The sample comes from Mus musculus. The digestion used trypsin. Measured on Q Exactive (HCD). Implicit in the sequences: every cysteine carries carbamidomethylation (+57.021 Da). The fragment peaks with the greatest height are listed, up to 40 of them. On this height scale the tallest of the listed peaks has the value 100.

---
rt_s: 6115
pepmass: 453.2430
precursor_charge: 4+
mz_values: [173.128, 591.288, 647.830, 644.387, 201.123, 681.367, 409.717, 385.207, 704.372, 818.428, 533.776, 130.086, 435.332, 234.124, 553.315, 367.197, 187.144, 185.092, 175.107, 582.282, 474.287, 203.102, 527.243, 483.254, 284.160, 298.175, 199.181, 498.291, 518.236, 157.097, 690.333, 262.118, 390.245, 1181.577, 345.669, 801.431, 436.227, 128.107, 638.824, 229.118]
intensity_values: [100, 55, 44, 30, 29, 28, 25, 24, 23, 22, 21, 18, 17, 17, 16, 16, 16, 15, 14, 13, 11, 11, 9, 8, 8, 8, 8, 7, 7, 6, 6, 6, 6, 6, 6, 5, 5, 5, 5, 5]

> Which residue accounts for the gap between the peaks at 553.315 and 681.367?
Between the peaks lies a gap of 128.052, matching glutamine (Q), for which the residue mass is 128.059.

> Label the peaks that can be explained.
390.245  y3
553.315  y4
681.367  y5
818.428  y6
409.717  y6^2
483.254  y7^2
533.776  y8^2
1181.577  y9
591.288  y9^2
647.830  y10^2
704.372  y11^2
201.123  b2
130.086  y1-NH3
582.282  y9-H2O^2
638.824  y10-H2O^2
284.160  b3-H2O
385.207  b4-H2O
498.291  b5-H2O
173.128  a2
175.107  internal-TT-CO
185.092  internal-TT-H2O
203.102  internal-TT
229.118  internal-ID

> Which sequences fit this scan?
* SITTIIDTFHQYSRK | near certain

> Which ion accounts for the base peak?
The identity of the m/z 173.128 peak is a2: the first 2 residues (SI), charge 1+, minus CO.